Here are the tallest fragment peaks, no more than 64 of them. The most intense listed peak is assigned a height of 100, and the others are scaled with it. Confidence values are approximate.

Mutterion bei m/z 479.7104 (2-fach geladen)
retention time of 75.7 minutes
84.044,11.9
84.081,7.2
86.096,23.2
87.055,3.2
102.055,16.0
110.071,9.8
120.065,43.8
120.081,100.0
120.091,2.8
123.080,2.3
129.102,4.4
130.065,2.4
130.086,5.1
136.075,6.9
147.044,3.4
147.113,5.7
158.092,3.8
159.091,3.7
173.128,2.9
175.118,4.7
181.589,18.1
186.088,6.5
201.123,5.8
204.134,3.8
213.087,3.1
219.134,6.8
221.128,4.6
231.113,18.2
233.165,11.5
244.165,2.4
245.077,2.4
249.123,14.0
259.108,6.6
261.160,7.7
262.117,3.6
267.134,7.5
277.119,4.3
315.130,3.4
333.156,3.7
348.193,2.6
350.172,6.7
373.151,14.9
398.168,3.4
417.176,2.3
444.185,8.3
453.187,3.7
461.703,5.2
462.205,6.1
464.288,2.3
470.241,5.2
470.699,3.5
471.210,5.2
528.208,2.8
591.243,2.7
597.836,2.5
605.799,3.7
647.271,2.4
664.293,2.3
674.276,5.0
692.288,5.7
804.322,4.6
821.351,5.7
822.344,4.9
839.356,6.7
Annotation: 120.07 is y1, 267.13 is y2, 277.12 is b2, 462.21 is b4, 591.24 is b5, 692.29 is b6, 839.36 is b7, 350.17 is y3-H2O, 664.29 is y6-H2O, 259.11 is b2-H2O, 373.15 is b3-H2O, 444.19 is b4-H2O, 674.28 is b6-H2O, 821.35 is b7-H2O, 102.06 is a1, 249.12 is a2, 158.09 is internal NA-CO, 186.09 is internal NA, 262.12 is internal FN, 315.13 is internal NAE, 333.16 is internal FNA, 84.04 is Imm-E-H2O, 87.06 is Imm-N, 120.08 is Imm-F
First choice: EFNAETFT
Estimated confidence: secure, 99%
Alternative assignments: none found
PTMs: none
Error: -1.8 ppm
Share of listed intensity explained: 57%
Bonds covered: 5 of 7
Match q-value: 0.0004
Source protein: Albumin (ALB, P02768)
Location: 525-532
Organism: Homo sapiens
Precursor neutral mass: 957.406 Da
Cleavage: one end was not made by the enzyme
Order not fixed by the main ion series: E1-F2, N3-A4

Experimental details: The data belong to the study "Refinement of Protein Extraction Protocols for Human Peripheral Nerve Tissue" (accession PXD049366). The biological material was derived from Homo sapiens. Experimental condition: material: sural nerve tissue, fresh frozen; extract: RIPA buffer, Bullet Blender. The peptides result from digestion with trypsin. Fragmentation by HCD; spectra measured on Orbitrap Eclipse.